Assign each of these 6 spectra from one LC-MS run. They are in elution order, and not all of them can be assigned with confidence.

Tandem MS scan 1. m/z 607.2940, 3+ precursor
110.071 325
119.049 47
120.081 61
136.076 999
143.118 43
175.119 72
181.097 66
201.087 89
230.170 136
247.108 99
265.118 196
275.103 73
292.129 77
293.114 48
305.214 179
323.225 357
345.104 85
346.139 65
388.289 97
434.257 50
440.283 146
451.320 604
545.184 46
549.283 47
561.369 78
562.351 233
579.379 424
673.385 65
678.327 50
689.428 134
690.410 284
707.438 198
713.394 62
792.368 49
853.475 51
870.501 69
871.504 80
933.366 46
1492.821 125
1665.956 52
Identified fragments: immonium Y 136.076, AE internal 201.087, a2 265.118, b2-H2O 275.103, YQ internal 292.129, b2 293.114, cleaved tag 305.214, DDN internal 345.104, b3-H2O 346.139, y1 451.320, y2-H2O 561.369, y2-NH3 562.351, y2 579.379, y3-H2O 689.428, y3-NH3 690.410, y3 707.438, y4-NH3 853.475, y4 870.501
Top hit: EYAEDDNIYQQK(tmtpro)
Chance of being right: 90%
Chemical formula: C73[13C]7H119N17[15N]2O29
Monoisotopic mass: 1818.8597 Da
Precursor error: +0.3 ppm
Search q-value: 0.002
Neutral mass: 1818.860 Da
Residues the ladder does not order: E1-Y2, A3-I8

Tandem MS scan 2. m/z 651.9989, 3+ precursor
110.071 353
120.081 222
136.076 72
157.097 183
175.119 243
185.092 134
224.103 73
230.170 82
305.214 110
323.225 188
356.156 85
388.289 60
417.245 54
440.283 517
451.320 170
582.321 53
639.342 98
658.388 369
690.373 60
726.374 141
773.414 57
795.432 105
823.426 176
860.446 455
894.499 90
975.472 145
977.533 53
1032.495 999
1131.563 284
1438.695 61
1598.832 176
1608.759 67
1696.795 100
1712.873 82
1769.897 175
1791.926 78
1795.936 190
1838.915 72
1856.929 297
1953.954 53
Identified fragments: immonium Y 136.076, VG internal 157.097, y1 175.119, cleaved tag 305.214, y3 417.245, y5 658.388, y6 773.414, a5 795.432, b5 823.426, y7 860.446, y8 975.472, y9 1032.495, y10 1131.563
Top hit: (tmtpro)-PSGNYVGDSDLQLER
Chance of being right: 99%
Chemical formula: C77[13C]7H133N21[15N]2O30
Monoisotopic mass: 1952.9764 Da
Precursor error: -0.8 ppm
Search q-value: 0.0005
Protein: Tubulin beta-3 chain (Tubb3, Q4QRB4)
Neutral mass: 1952.975 Da
Residues the ladder does not order: P1-Y5, L11-Q12, L13-E14

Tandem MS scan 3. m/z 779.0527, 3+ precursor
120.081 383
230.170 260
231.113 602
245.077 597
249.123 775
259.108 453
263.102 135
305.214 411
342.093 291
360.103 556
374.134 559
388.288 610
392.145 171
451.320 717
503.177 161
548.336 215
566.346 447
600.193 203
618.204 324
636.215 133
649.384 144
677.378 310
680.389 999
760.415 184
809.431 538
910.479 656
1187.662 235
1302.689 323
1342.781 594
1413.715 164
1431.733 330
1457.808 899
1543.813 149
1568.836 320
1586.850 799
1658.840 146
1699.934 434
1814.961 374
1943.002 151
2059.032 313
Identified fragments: immonium F 120.081, DE internal 245.077, a2 249.123, b2-H2O 259.108, FD internal 263.102, cleaved tag 305.214, DED-H2O internal 342.093, DED internal 360.103, b3-H2O 374.134, b3 392.145, y1 451.320, b4-H2O 503.177, y2-H2O 548.336, y2 566.346, b5-H2O 618.204, b5 636.215, DK(tmtpro)T internal 649.384, EDK(tmtpro) internal 677.378, y3 680.389, y4 809.431, y5 910.479, y6 1342.781, y7 1457.808, y8-H2O 1568.836, y8 1586.850, y9 1699.934, y10 1814.961, y12 2059.032
Top hit: EFDEDLEDK(tmtpro)TENDK(tmtpro)
Chance of being right: 99%
Chemical formula: C87[13C]14H157N19[15N]4O39
Monoisotopic mass: 2334.1360 Da
Precursor error: +0.1 ppm
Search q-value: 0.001
Neutral mass: 2334.136 Da
Residues the ladder does not order: E1-F2

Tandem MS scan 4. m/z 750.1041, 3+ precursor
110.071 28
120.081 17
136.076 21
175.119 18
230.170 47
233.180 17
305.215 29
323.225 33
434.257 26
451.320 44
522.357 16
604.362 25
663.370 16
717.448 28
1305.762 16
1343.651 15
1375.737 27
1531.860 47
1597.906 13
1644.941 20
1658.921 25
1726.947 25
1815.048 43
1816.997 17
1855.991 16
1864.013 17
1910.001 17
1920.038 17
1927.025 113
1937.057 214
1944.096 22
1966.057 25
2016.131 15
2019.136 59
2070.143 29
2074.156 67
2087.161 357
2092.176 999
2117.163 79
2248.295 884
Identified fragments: cleaved tag 305.215, b1 434.257, y1 451.320, y2 522.357, b3 604.362, b4 717.448, y6 1305.762, y8 1531.860, b9 1597.906, y9 1644.941, b10 1726.947, y11 1815.048, p 2248.295
Top hit: (tmtpro)-EGILPEK(tmtpro)AEEAK(tmtpro) + a sodium ion in place of a proton (+21.982 Da) (site open)
Chance of being right: 40%
Neutral mass: 2247.290 Da

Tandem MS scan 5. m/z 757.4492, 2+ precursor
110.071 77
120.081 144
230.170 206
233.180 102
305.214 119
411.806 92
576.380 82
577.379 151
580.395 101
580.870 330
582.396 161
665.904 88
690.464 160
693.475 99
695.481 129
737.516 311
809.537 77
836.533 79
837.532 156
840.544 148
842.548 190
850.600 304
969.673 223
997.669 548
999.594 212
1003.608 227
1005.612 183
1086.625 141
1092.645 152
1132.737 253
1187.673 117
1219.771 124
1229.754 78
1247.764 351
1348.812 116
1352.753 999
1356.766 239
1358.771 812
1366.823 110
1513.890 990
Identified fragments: immonium F 120.081, cleaved tag 305.214, b4²⁺ 580.870, b6-H2O²⁺ 665.904, b1 737.516, b2 850.600, a3 969.673, b3 997.669, a5 1219.771, b5-H2O 1229.754, b5 1247.764, b6 1348.812, p 1513.890
Top hit: (tmtpro)-K(tmtpro)LFYSTF
Chance of being right: 98%
Chemical formula: C62[13C]14H114N10[15N]4O17
Monoisotopic mass: 1512.8837 Da
Precursor error: +0.1 ppm
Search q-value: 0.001
Protein: Enoyl-CoA hydratase, mitochondrial (Echs1, P14604)
Neutral mass: 1512.884 Da
Residues the ladder does not order: none

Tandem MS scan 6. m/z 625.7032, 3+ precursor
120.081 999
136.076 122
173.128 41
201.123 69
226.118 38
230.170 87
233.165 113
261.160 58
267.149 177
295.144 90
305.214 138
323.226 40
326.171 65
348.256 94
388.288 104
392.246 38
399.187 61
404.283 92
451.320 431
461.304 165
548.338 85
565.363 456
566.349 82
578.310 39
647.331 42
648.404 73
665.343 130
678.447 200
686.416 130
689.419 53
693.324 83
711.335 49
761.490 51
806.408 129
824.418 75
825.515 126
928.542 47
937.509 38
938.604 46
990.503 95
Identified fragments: immonium F 120.081, SI-CO internal 173.128, SI internal 201.123, FI-CO internal 233.165, FI internal 261.160, a2 267.149, b2 295.144, cleaved tag 305.214, y1 451.320, y2-NH3 548.338, y2 565.363, y3 678.447, b6-H2O 693.324, b6 711.335, b7-H2O 806.408, b7 824.418, y4 825.515, b8 937.509, y5 938.604
Top hit: FFIDTSIILFLNK(tmtpro)
Chance of being right: 99%
Chemical formula: C86[13C]7H144N16[15N]2O22
Monoisotopic mass: 1874.0878 Da
Precursor error: -0.0 ppm
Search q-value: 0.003
Neutral mass: 1874.088 Da
Residues the ladder does not order: I3-S6

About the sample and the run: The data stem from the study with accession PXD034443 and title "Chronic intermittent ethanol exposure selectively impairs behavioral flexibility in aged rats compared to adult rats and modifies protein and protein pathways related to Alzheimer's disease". The sample derives from Rattus norvegicus. Experimental condition: material: hippocampus; time: young adult (8 weeks old at start); tmt mix: ethanol gavage and water gavage rats; fraction: 24. Proteins were subjected to digestion with trypsin. Acquisition was done on Q Exactive HF.